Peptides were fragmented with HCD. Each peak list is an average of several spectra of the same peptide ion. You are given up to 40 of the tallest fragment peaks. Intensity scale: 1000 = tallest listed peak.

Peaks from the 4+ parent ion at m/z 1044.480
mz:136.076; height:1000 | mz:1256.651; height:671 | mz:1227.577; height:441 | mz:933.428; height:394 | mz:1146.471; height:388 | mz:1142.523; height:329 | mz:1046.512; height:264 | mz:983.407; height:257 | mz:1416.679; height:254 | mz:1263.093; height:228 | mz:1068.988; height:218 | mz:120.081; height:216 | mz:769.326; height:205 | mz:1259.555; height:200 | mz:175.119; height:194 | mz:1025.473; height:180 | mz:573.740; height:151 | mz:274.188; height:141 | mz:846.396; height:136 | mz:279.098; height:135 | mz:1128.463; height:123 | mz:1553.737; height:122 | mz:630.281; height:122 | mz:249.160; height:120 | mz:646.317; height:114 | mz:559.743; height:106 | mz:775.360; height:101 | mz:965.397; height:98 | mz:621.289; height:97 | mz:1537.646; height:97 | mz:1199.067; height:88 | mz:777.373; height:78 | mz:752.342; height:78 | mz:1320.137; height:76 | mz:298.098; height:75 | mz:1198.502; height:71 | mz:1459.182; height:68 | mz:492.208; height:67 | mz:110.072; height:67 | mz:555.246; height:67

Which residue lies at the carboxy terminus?
Residue: arginine (R).

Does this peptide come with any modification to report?
Yes. Modification list: carbamidomethylation on C8 and carbamidomethylation on C25.

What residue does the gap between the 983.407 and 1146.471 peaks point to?
Observed difference: 163.064. Matching residue: tyrosine (Y). Residue mass: 163.063.

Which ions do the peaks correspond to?
175.119 [y1+ +R] | 274.188 [y2+ +V] | 646.317 [y5+ +NEE] | 775.360 [y6+ +E] | 846.396 [y7+ +A] | 933.428 [y8+ +S] | 1046.512 [y9+ +L] | 1256.651 [y11+ +PI] | 1416.679 [y12+ +C(+57.02)] | 1553.737 [y13+ +H] | 777.373 [y13++] | 1025.473 [y17++] | 1068.988 [y18++ +S] | 1142.523 [y19++ +F] | 1199.067 [y20++ +L] | 1227.577 [y21++ +G] | 1263.093 [y22++ +A] | 752.342 [b7+] | 983.407 [b9+ +C(+57.02)A] | 492.208 [b9++] | 1146.471 [b10+ +Y] | 573.740 [b10++] | 1259.555 [b11+ +L] | 630.281 [b11++] | 1537.646 [b13+ +YD] | 769.326 [b13++] | 965.397 [b9-H2O+] | 1128.463 [b10-H2O+] | 279.098 [int(YD)] | 298.098 [int(HC(+57.02))] | 555.246 [int(YLYD)] | 110.072 [immonium H] | 120.081 [immonium F] | 136.076 [immonium Y]

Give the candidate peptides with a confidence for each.
EGTPHVMC(+57.02)AYLYDLAGLFSGFYEHC(+57.02)PILSAENEEVR - 0.99

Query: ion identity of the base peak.
The annotation at m/z 136.076 is immonium Y, which stands for the immonium ion of tyrosine.

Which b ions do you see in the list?
b7, b9, b10, b11 and b13.

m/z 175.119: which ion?
m/z 175.119 is labelled y1+, which refers to the last residue (R), charge 1+.

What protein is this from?
Arginine--tRNA ligase (argS, P11875), residues 513 to 548.